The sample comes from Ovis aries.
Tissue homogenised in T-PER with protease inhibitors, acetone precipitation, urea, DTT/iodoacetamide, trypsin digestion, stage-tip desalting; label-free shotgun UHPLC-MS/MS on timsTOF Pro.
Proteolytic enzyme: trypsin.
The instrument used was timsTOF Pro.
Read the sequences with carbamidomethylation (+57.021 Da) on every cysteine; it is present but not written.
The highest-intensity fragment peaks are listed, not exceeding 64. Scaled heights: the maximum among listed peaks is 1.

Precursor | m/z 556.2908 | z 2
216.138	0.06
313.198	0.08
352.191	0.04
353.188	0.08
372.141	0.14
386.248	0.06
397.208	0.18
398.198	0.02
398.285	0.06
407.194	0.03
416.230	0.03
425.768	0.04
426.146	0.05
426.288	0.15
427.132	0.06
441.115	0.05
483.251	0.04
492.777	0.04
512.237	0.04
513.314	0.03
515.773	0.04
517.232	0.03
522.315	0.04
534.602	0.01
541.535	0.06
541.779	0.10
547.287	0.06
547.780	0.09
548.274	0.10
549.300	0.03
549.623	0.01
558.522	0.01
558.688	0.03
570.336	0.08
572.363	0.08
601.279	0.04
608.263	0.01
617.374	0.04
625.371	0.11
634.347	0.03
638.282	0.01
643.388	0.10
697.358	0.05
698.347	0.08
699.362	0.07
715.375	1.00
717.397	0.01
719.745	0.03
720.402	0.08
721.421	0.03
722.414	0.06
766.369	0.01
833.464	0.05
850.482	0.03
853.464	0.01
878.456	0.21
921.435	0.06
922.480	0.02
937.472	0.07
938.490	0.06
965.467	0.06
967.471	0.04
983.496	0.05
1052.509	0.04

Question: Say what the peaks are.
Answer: {"216.138": "y2-H2O", "313.198": "b3", "397.208": "y3", "512.237": "y4", "513.314": "b5", "547.287": "prec-H2O++", "547.780": "prec-NH3++", "697.358": "b7-H2O", "698.347": "b7-NH3", "715.375": "b7", "937.472": "y9-H2O", "965.467": "b9"}

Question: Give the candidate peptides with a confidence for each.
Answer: RVGISSDYSK
Chance of being right: 99%
Could also be: none found

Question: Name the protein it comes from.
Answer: Uncharacterized protein (A0AC11DIZ4), residues 394 to 403 (other genes whose proteins hold it: 4).